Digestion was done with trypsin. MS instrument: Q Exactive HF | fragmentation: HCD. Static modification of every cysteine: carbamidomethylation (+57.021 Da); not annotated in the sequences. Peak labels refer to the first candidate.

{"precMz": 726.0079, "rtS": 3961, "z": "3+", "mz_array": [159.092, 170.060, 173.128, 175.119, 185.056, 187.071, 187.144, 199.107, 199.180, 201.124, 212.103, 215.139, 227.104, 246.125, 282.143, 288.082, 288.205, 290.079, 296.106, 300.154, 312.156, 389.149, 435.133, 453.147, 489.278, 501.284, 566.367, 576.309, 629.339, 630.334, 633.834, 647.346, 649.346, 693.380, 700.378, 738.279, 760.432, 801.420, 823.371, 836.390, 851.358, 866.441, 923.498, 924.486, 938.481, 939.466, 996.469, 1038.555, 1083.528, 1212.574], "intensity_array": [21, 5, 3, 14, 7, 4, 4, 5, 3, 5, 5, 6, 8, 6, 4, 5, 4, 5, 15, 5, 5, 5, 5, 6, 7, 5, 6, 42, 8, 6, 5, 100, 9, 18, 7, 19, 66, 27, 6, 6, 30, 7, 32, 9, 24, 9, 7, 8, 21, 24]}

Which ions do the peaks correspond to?
175.119 y1
288.205 y2
489.278 y4
576.309 y5
647.346 y6
760.432 y7
923.498 y8
1083.528 y9
1212.574 y10
389.149 b3
738.279 b6
851.358 b7
629.339 y6-H2O
201.124 a2
823.371 a7
187.071 internal EG
282.143 internal EGL-H2O
290.079 internal EC
300.154 internal EGL
435.133 internal CYE-H2O
453.147 internal CYE

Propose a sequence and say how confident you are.
LDCYEGLIECYLASNSIR 0.99

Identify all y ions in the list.
y1, y2, y4, y5, y6, y7, y8, y9 and y10.

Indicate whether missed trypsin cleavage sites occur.
Count: 0.

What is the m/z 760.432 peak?
That peak, m/z 760.432, is y7: the last 7 residues (LASNSIR), charge 1+.